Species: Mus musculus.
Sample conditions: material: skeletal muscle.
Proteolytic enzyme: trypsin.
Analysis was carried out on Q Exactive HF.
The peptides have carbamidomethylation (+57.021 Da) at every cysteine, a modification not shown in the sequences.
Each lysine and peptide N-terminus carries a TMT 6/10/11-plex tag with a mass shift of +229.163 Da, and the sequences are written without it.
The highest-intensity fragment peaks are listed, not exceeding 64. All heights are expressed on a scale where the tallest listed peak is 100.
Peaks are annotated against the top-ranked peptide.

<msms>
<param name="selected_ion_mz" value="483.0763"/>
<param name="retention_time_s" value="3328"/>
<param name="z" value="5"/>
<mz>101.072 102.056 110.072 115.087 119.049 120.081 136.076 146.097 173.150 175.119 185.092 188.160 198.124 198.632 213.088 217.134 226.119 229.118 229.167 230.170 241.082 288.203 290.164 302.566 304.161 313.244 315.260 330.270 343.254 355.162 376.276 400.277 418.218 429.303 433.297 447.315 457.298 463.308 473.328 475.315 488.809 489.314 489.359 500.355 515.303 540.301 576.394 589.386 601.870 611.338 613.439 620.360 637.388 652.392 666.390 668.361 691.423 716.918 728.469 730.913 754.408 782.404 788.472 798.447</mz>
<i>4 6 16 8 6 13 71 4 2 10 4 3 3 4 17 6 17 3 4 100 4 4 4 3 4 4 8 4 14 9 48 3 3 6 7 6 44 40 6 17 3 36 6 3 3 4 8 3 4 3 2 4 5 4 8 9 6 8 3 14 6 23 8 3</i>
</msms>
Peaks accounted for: y1+ +K at 376.28 | y2+ +S at 463.31 | y3+ +L at 576.39 | y4+ +D at 691.42 | y5+ +P at 788.47 | b1+ +L at 343.25 | b2+ +N at 457.30 | b3+ +Y at 620.36 | b4++ +K at 489.31 | b6++ +PQ at 601.87 | b7++ +E at 666.39 | b8++ +E at 730.91 | a1+ at 315.26 | a2+ at 429.30 | int PD-CO at 185.09 | int PQ-CO at 198.12 | int PD at 213.09 | int PQ at 226.12 | int DL at 229.12 | int PQE at 355.16 | Imm-Q at 101.07 | Imm-E at 102.06 | Imm-Y at 136.08 | tag ion at 230.17
First choice: LNYKPQEEYPDLSK
P(correct): 99%
Not ruled out: -
Calculated monoisotopic mass: 2410.3353 Da
Backbone bonds with an ion: 12 of 13
Organism: Mus musculus
Measured neutral mass: 2410.345 Da